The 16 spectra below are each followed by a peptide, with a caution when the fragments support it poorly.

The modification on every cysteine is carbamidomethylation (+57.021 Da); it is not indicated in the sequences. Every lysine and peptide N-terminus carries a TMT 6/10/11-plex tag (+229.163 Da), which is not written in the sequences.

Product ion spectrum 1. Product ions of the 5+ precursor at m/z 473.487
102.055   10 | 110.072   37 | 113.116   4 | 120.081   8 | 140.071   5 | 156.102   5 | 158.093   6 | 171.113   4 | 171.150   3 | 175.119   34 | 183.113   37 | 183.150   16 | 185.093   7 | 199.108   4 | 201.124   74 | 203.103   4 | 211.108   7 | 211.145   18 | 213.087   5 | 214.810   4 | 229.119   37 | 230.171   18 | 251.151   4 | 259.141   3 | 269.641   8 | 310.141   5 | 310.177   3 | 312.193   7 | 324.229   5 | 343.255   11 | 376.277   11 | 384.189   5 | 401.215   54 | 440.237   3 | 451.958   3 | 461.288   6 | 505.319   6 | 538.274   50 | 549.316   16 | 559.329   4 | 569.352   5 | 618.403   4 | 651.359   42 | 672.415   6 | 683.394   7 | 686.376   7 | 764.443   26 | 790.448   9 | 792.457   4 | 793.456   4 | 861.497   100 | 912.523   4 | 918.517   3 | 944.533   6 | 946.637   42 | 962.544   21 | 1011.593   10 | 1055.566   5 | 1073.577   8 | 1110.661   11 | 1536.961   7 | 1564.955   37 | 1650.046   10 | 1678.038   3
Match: GGKHKTGPNLHGLFGR (0.90)
Matched peaks:
ion	m/z
immonium H	110.072
immonium F	120.081
y1-NH3	158.093
y1	175.119
whole tag	230.171
b7³⁺	451.958
y5	549.316
y6	686.376
a9	1536.961
b9	1564.955
a10	1650.046
b10	1678.038

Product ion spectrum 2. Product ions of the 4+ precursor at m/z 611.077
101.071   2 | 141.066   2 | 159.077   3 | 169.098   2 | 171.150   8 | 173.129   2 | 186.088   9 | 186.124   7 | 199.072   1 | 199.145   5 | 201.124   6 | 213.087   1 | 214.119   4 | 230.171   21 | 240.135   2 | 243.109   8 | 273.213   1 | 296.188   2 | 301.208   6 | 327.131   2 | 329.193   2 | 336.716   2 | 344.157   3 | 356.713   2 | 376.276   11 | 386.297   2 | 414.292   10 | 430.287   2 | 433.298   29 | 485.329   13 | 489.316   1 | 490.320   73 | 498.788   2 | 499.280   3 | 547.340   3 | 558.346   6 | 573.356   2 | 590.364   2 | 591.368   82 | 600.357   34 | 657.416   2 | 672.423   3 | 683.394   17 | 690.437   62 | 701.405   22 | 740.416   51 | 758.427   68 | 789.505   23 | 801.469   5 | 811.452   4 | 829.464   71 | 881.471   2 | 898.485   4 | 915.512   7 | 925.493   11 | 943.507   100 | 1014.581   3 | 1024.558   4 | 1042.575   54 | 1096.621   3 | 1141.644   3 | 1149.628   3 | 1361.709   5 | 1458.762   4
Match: LSQVPDNPPDYQKYYR (0.90)
Matched peaks:
ion	m/z
immonium Q	101.071
whole tag	230.171
b2	430.287
b3	558.346
b4	657.416
y6	1149.628
y8	1361.709
y9	1458.762

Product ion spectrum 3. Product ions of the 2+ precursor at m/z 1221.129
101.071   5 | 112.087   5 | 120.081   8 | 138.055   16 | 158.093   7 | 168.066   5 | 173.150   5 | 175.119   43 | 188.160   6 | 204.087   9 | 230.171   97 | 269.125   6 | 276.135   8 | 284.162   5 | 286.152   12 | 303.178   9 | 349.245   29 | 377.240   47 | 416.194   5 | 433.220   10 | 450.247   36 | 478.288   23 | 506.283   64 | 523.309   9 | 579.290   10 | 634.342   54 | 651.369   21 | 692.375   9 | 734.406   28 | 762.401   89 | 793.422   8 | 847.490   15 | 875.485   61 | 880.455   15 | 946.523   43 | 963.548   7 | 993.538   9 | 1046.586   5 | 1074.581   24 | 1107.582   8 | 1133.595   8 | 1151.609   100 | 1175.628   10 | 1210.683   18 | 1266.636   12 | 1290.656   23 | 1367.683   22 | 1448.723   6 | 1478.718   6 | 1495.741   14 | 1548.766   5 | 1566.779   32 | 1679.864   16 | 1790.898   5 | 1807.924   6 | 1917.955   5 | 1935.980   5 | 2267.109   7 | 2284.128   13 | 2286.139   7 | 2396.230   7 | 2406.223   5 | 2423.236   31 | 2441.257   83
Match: FEQQLAQTDGTLSTLEFQR (0.99)
Matched peaks:
ion	m/z
immonium Q	101.071
immonium R-NH3	112.087
immonium F	120.081
y1-NH3	158.093
y1	175.119
whole tag	230.171
internal FQ	276.135
y2-NH3	286.152
y2	303.178
a1	349.245
b1	377.240
y3-NH3	433.220
y3	450.247
a2	478.288
b2	506.283
y4	579.290
b3	634.342
y5	692.375
a4	734.406
b4	762.401
y6	793.422
a5	847.490
b5	875.485
y7	880.455
b6	946.523
y8	993.538
a7	1046.586
b7	1074.581
y10-H2O	1133.595
y10	1151.609
b8	1175.628
y11	1266.636
b9	1290.656
y12	1367.683
b11	1448.723
y13-NH3	1478.718
y13	1495.741
y14-H2O	1548.766
y14	1566.779
y15	1679.864
y16-NH3	1790.898
y16	1807.924
y17-H2O	1917.955
y17	1935.980
p	2441.257

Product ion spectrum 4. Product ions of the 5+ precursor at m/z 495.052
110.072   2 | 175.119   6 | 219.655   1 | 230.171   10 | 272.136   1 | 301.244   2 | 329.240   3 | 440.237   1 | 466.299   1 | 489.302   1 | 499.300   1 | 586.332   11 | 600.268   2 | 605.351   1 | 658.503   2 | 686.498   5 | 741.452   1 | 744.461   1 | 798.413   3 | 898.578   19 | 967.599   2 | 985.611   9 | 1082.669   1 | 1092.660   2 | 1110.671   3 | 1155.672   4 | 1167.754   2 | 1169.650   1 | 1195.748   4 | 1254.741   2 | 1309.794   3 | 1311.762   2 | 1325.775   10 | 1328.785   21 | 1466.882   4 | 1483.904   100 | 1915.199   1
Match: VHTGEKPFECDICHQR (0.90)
Matched peaks:
ion	m/z
immonium H	110.072
y1	175.119
whole tag	230.171
a1	301.244
b1	329.240
y3	440.237
b2	466.299
y4	600.268
a6	1082.669
b6-H2O	1092.660
b6	1110.671

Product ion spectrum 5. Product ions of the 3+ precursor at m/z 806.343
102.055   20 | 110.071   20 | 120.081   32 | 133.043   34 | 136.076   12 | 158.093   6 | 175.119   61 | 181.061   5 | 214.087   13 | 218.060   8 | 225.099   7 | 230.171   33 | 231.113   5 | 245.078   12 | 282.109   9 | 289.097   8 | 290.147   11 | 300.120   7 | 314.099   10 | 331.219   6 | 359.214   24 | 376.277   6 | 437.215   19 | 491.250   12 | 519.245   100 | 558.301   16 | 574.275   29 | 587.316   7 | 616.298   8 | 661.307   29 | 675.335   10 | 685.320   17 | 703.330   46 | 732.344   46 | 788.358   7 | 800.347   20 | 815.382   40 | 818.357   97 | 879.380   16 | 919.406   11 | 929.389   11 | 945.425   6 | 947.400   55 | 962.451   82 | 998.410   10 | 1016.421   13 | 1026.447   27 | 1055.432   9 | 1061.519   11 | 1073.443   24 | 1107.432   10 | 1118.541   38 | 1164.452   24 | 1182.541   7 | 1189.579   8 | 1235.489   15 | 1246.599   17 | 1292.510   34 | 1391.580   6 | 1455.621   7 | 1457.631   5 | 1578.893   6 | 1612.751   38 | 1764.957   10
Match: ECPSDECGAGVFM[Oxidation]ASHFDR (0.99)
Matched peaks:
ion	m/z
immonium E	102.055
immonium H	110.071
immonium F	120.081
immonium C(cam)	133.043
y1-NH3	158.093
y1	175.119
internal CG	218.060
internal SH	225.099
whole tag	230.171
internal DE	245.078
internal PSD-H2O	282.109
internal CGA	289.097
y2	290.147
internal PSD	300.120
a1	331.219
b1	359.214
y3	437.215
a2	491.250
b2	519.245
y4	574.275
b3	616.298
y5	661.307
a4	675.335
b4-H2O	685.320
b4	703.330
y6	732.344
y14²⁺	800.347
y7-CH4SO	815.382
b5	818.357
y7	879.380
a6	919.406
b6-H2O	929.389
b6	947.400
y8-CH4SO	962.451
y8	1026.447
b17-H2O²⁺	1055.432
y9-CH4SO	1061.519
b7	1107.432
y10-CH4SO	1118.541
b8	1164.452
y10	1182.541
y11-CH4SO	1189.579
b9	1235.489
y12-CH4SO	1246.599
b10	1292.510
b11	1391.580

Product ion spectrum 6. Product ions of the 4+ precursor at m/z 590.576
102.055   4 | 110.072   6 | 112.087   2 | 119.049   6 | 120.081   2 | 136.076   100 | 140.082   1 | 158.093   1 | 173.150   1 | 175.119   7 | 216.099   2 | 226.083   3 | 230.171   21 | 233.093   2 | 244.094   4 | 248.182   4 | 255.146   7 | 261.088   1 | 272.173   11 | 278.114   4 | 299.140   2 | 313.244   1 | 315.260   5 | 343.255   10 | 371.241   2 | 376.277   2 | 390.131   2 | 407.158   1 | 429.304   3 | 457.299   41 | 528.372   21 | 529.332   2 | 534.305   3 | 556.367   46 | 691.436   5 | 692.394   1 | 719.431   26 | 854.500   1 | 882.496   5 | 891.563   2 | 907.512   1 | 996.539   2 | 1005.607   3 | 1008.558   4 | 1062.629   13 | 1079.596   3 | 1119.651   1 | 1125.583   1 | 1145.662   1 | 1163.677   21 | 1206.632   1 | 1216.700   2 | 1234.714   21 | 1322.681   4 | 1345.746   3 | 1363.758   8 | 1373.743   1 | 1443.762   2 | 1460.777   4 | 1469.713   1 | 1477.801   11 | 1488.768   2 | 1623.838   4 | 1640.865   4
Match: INVYYNEATGNKYVPR (0.99)
Matched peaks:
ion	m/z
immonium E	102.055
immonium R-NH3	112.087
immonium Y	136.076
y1-NH3	158.093
y1	175.119
internal NE-CO	216.099
internal NE-H2O	226.083
whole tag	230.171
internal NE	244.094
y2-NH3	255.146
y2	272.173
internal YN	278.114
a1	315.260
b1	343.255
y3	371.241
internal YNE	407.158
a2	429.304
b2	457.299
a3	528.372
internal GNK	529.332
y4	534.305
b3	556.367
a4	691.436
internal GNKY	692.394
b4	719.431
a5	854.500
b5	882.496
y5	891.563
b6	996.539
y6	1005.607
y7	1062.629
b7	1125.583
y8-H2O	1145.662
y8	1163.677
y9-H2O	1216.700
y9	1234.714
y10-H2O	1345.746
y10	1363.758
y11-NH3	1460.777
y11	1477.801
y12-NH3	1623.838
y12	1640.865

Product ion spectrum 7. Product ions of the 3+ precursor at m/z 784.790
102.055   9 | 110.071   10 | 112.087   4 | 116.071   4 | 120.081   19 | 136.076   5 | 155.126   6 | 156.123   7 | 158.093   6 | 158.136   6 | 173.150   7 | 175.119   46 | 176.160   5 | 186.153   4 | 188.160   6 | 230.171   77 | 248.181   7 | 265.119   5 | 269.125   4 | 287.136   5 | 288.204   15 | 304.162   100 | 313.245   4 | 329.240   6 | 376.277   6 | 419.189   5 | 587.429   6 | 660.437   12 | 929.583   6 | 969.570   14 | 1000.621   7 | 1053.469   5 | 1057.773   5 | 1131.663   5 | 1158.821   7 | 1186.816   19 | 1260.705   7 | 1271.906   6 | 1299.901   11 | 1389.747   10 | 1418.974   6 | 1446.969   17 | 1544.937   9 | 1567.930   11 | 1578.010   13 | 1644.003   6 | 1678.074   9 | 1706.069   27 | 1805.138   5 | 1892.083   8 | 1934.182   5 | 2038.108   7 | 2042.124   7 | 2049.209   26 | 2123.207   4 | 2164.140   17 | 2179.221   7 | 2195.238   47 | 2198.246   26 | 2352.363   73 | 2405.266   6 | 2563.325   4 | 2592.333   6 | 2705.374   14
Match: KLKEIFMQVEDER (0.99)
Matched peaks:
ion	m/z
immonium E	102.055
immonium R-NH3	112.087
immonium F	120.081
y1-NH3	158.093
y1	175.119
whole tag	230.171
y2-NH3	287.136
y2	304.162
y3	419.189
b1	587.429
y8	1053.469
b3	1057.773
a4	1158.821
b4	1186.816
a5	1271.906
b5	1299.901
a6	1418.974
b6	1446.969
b7	1578.010
a8	1678.074
b8	1706.069
b9	1805.138
b10	1934.182
b11	2049.209
p	2352.363

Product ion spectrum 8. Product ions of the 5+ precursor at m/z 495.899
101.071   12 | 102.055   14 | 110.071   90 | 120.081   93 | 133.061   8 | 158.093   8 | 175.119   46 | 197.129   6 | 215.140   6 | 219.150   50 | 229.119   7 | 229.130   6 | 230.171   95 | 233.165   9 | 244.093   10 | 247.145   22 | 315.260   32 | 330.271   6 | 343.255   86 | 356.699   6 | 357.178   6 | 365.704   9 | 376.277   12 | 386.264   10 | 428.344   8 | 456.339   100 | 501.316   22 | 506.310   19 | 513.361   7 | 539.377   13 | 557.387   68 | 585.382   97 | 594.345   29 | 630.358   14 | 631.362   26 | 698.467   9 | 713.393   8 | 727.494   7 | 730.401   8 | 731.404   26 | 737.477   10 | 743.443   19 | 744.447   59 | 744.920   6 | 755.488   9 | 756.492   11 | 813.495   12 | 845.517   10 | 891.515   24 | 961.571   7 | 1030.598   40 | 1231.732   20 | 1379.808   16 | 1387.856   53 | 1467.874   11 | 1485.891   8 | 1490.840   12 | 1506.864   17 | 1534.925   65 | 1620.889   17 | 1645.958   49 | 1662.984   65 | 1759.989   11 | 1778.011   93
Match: ILELDQFKGQQGQKR (0.99)
Matched peaks:
ion	m/z
immonium Q	101.071
immonium E	102.055
immonium F	120.081
y1-NH3	158.093
y1	175.119
internal LD	229.119
whole tag	230.171
internal DQ	244.093
a1	315.260
b1	343.255
internal LDQ	357.178
a2	428.344
b2	456.339
a3	557.387
b3	585.382
b4	698.467
b9-NH3²⁺	743.443
b5	813.495
y5	845.517
y7	1030.598
y8	1387.856
y9	1534.925
y10-NH3	1645.958
y10	1662.984
y11-H2O	1759.989
y11	1778.011

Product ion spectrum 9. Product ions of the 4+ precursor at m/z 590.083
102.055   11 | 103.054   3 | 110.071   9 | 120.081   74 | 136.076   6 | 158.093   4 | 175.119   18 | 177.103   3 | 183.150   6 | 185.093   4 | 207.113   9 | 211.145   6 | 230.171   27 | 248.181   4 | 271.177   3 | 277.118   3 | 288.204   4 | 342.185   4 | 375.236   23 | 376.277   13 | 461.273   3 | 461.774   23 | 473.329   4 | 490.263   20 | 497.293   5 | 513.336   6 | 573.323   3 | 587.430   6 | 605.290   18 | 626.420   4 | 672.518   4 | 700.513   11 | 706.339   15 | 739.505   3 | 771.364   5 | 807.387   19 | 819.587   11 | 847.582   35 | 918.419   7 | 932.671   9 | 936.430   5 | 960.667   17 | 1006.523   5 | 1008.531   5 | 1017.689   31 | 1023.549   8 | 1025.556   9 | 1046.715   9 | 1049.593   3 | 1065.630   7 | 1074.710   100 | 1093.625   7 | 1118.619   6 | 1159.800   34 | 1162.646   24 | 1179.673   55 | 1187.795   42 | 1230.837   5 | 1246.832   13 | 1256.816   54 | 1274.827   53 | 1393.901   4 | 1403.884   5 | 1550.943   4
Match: KLFIGGLSFETTDDSLR (0.99)
Matched peaks:
ion	m/z
immonium E	102.055
immonium F	120.081
y1-NH3	158.093
y1	175.119
whole tag	230.171
y2-NH3	271.177
internal FE	277.118
y2	288.204
y3	375.236
y4	490.263
b1	587.430
y5	605.290
a2	672.518
b2	700.513
y6	706.339
y7	807.387
a3	819.587
b3	847.582
y8-H2O	918.419
a4	932.671
y8	936.430
b4	960.667
b5	1017.689
a6	1046.715
b6	1074.710
a7	1159.800
b7	1187.795
a8	1246.832
b8-H2O	1256.816
b8	1274.827
b9-H2O	1403.884
b10	1550.943

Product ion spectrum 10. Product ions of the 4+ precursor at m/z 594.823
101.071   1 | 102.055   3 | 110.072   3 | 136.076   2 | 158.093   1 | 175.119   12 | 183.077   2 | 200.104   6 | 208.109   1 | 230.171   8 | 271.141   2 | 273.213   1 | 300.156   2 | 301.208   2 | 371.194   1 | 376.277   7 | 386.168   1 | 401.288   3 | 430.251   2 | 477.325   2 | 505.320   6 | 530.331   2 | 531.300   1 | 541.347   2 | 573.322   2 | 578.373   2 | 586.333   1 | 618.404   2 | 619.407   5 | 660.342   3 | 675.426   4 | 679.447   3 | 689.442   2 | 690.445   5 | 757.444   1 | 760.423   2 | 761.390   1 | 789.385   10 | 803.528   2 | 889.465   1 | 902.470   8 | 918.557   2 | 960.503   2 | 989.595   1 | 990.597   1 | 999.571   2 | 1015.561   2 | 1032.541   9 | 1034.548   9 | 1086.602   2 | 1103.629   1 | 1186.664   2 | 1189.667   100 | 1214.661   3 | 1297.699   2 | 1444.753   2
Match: RELEIESQTEEQPTTK (0.90)
Matched peaks:
ion	m/z
immonium Q	101.071
immonium E	102.055
whole tag	230.171
y1	376.277
y2	477.325
y3	578.373
y4	675.426
b4	757.444
b6	999.571
b7	1086.602
a8	1186.664
b8	1214.661
b9-H2O	1297.699
b10	1444.753

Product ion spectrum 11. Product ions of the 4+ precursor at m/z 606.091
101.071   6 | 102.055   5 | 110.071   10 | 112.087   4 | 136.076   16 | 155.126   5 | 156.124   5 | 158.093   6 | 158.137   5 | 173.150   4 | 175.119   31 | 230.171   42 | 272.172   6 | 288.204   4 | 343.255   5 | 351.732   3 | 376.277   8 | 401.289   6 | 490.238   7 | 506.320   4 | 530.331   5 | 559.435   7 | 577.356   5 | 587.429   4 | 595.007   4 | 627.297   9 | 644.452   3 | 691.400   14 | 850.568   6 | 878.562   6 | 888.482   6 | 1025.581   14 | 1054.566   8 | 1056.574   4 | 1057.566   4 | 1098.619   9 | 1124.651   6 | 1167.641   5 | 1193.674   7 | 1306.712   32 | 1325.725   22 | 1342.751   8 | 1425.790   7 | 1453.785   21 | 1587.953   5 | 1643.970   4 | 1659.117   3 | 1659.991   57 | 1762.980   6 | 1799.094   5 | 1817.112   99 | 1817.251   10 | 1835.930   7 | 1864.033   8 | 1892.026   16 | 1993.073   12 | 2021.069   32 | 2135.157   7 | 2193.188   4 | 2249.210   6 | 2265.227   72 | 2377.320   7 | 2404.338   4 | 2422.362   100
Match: KGPHCERPLTQEELLR (0.99)
Matched peaks:
ion	m/z
immonium Q	101.071
immonium E	102.055
immonium H	110.071
immonium R-NH3	112.087
y1-NH3	158.093
y1	175.119
whole tag	230.171
y2	288.204
y3	401.289
y4	530.331
a1	559.435
b1	587.429
b2	644.452
a4	850.568
b4	878.562
y7	888.482
y9	1098.619
b6	1167.641
b7-NH3	1306.712
b11	1762.980
a12	1864.033
b12	1892.026
a13	1993.073
b13	2021.069

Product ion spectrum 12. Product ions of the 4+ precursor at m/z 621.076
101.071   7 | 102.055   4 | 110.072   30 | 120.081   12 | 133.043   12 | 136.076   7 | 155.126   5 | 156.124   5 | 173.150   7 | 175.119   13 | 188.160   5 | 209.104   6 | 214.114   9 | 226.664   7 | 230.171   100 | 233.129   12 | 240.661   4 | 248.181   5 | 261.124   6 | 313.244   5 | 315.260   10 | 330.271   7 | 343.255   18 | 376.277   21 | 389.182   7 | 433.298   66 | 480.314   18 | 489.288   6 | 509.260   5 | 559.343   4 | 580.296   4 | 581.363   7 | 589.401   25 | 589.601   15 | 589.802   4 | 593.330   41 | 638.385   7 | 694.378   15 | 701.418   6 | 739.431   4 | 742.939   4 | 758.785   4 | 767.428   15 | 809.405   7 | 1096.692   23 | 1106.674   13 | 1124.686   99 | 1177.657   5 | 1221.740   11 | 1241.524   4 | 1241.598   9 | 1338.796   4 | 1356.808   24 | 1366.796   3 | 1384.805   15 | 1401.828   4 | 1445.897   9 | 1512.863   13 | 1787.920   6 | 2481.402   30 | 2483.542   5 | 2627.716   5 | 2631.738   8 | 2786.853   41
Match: IHTGEKPYQCDTCGK (0.90); IHTGEKPYQCSECGK (0.05)
The evidence is split between these peptides.
Matched peaks under the best match:
ion	m/z
immonium Q	101.071
immonium E	102.055
immonium H	110.072
immonium C(cam)	133.043
immonium Y	136.076
whole tag	230.171
internal PY-CO	233.129
b2²⁺	240.661
internal PY	261.124
a1	315.260
b1	343.255
y1	376.277
internal PYQ	389.182
y2	433.298
b2	480.314
b3	581.363
y3	593.330
b4	638.385
y4	694.378
a5	739.431
b5	767.428
y5	809.405
a6	1096.692
b6-H2O	1106.674
b6	1124.686
b7	1221.740
a8	1356.808
b8-H2O	1366.796
b8	1384.805
b9	1512.863
b11	1787.920

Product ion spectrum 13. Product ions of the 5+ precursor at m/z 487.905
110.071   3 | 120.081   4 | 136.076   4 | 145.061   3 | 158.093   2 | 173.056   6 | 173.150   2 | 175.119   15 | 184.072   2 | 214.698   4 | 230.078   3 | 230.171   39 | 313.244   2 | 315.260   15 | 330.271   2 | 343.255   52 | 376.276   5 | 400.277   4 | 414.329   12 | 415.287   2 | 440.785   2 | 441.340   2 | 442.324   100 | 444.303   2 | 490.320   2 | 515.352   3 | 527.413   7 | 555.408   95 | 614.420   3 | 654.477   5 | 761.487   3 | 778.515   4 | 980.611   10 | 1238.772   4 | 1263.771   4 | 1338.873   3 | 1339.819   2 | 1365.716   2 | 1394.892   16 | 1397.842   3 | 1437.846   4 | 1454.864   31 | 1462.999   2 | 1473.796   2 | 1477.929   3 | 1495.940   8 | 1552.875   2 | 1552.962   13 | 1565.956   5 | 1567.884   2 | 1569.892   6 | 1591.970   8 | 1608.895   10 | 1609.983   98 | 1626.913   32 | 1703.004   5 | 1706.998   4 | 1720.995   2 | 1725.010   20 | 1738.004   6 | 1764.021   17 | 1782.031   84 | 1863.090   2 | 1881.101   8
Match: LVLVGDGGTGKTTFVKR (0.99)
Matched peaks:
ion	m/z
immonium F	120.081
internal GD-CO	145.061
y1-NH3	158.093
internal GD	173.056
y1	175.119
internal GDG	230.078
whole tag	230.171
a1	315.260
b1	343.255
a2	414.329
internal GK	415.287
b2	442.324
y2-NH3	515.352
a3	527.413
b3	555.408
y3-NH3	614.420
b4	654.477
y4-NH3	761.487
y4	778.515
y6	980.611
y8	1394.892
y9-H2O	1477.929
y9	1495.940
y10	1552.962
y11-H2O	1591.970
y11	1609.983
y12-H2O	1706.998
y12	1725.010
y13-H2O	1764.021
y13	1782.031
y14-H2O	1863.090
y14	1881.101

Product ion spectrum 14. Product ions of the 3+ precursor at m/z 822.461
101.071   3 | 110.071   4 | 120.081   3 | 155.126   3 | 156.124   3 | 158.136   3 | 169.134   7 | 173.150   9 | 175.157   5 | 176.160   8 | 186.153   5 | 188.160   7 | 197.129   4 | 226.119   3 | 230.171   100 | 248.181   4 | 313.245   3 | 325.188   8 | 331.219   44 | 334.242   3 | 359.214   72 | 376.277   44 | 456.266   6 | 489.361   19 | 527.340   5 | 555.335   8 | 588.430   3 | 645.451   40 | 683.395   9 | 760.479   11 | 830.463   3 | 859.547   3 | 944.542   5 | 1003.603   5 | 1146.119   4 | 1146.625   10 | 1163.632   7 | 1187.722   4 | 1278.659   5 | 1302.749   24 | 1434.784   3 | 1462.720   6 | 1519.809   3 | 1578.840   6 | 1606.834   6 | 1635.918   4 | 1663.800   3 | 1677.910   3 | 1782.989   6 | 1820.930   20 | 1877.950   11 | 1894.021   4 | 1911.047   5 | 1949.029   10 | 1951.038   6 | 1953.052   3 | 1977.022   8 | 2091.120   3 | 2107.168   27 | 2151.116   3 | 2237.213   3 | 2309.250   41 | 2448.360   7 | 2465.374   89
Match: EVSGIKALYESELADARR (0.35)
Matched peaks:
ion	m/z
whole tag	230.171
y2	331.219
b1	359.214
y6-H2O	683.395
y7	830.463
b17²⁺	1146.119
b17²⁺ iso1	1146.625
b11	1635.918
y17	2107.168
p	2465.374

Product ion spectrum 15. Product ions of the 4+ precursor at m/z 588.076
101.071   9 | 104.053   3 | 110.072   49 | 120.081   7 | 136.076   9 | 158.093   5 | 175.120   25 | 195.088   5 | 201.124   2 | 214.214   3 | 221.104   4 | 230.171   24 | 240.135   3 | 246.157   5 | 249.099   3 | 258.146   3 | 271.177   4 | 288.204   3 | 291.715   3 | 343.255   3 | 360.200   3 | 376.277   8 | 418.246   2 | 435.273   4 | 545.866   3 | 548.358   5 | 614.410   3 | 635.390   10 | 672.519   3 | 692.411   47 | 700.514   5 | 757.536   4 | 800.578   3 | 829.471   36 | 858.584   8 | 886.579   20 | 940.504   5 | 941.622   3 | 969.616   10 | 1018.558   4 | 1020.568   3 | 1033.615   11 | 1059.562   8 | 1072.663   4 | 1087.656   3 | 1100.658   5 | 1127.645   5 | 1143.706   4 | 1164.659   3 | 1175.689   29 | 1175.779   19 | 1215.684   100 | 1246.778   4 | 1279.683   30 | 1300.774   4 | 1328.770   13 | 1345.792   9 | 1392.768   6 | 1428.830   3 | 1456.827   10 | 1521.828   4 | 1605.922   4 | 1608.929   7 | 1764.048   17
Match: LKGEM[Oxidation]MDLQHGSLFLR (0.95)
Matched peaks:
ion	m/z
immonium Q	101.071
immonium M	104.053
immonium H	110.072
immonium F	120.081
y1-NH3	158.093
y1	175.120
internal HG	195.088
internal SL	201.124
whole tag	230.171
internal GSL-H2O	240.135
internal GSL	258.146
y2-NH3	271.177
y2	288.204
b1	343.255
y3-NH3	418.246
y3	435.273
y4	548.358
y5	635.390
a2	672.519
y6	692.411
b2	700.514
b3	757.536
y7	829.471
a4	858.584
b4	886.579
y8-NH3	940.504
b5-CH4SO	969.616
b5	1033.615
b6-CH4SO	1100.658
b6	1164.659
b7-CH4SO	1215.684
b7	1279.683
b8-CH4SO	1328.770
b8	1392.768
b9-CH4SO	1456.827

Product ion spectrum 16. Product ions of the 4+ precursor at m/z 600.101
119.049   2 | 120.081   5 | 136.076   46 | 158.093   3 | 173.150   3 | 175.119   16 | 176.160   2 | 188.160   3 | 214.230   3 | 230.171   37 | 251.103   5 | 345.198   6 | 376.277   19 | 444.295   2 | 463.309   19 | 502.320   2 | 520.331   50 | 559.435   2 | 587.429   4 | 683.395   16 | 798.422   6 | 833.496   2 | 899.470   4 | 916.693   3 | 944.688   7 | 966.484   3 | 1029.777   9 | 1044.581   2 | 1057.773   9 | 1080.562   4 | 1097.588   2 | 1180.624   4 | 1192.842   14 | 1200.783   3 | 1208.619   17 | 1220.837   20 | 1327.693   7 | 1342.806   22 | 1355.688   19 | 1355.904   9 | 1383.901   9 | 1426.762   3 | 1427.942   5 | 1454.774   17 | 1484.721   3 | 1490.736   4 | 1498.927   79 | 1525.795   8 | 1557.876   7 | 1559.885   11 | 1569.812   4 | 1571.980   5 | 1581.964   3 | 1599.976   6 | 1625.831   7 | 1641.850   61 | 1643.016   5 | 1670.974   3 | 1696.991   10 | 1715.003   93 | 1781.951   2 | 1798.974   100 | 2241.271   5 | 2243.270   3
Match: KKLYYDTDYGSK (0.99)
Matched peaks:
ion	m/z
immonium Y	136.076
whole tag	230.171
y1	376.277
y2	463.309
y3-H2O	502.320
y3	520.331
a1	559.435
b1	587.429
y4	683.395
y5	798.422
y6	899.470
a2	916.693
b2	944.688
a3	1029.777
b3	1057.773
a4	1192.842
b4	1220.837
a5	1355.904
b5	1383.901
b6	1498.927
a7	1571.980
b7-H2O	1581.964
b7	1599.976
b8-H2O	1696.991
b8	1715.003

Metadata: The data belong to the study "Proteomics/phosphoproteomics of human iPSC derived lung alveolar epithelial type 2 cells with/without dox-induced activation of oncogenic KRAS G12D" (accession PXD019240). The sample was sourced from Homo sapiens. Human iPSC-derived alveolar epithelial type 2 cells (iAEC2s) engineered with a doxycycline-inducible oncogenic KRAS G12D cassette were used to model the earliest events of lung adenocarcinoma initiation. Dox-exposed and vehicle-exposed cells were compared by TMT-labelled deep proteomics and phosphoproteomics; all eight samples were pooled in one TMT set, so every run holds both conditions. The enzyme used for digestion was trypsin. Analysis was carried out on Q Exactive HF-X. Charge deconvolution was applied to those fragments whose charge was readable.